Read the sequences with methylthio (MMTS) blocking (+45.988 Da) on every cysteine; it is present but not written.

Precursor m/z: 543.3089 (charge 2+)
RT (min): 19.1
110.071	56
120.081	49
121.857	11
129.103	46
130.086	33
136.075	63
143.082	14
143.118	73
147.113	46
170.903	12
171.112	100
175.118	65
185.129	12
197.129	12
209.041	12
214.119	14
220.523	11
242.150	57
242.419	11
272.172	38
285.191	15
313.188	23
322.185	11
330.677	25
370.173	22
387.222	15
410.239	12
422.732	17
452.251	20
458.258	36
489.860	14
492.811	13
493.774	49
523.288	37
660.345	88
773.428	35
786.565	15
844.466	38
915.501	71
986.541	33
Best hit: VAAAIHAGTFK
ID confidence: 99%
Calculated monoisotopic mass: 1084.6029 Da; Bonds covered: 8 of 10; Neutral mass: 1084.603 Da; Residues the ladder does not order: G8-F10
Peak assignments: y1 +K = 147.113, y4 +GTF = 452.251, y5 +A = 523.288, y6 +H = 660.345, y6(2+) = 330.677, y7 +I = 773.428, y7(2+) = 387.222, y8 +A = 844.466, y8(2+) = 422.732, y9 +A = 915.501, y9(2+) = 458.258, y10 +A = 986.541, y10(2+) = 493.774, b2 +VA = 171.112, b3 +A = 242.150, b4 +A = 313.188, y1-18 = 129.103, y1-17 = 130.086, a2 = 143.118, a4 = 285.191, internal-AA = 143.082, internal-AI = 185.129, internal-AAA = 214.119, internal-AIH = 322.185, imm H = 110.071, imm F = 120.081

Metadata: The proteins underwent trypsin digestion. The instrument was Orbitrap Exploris 480, and the fragmentation method was HCD.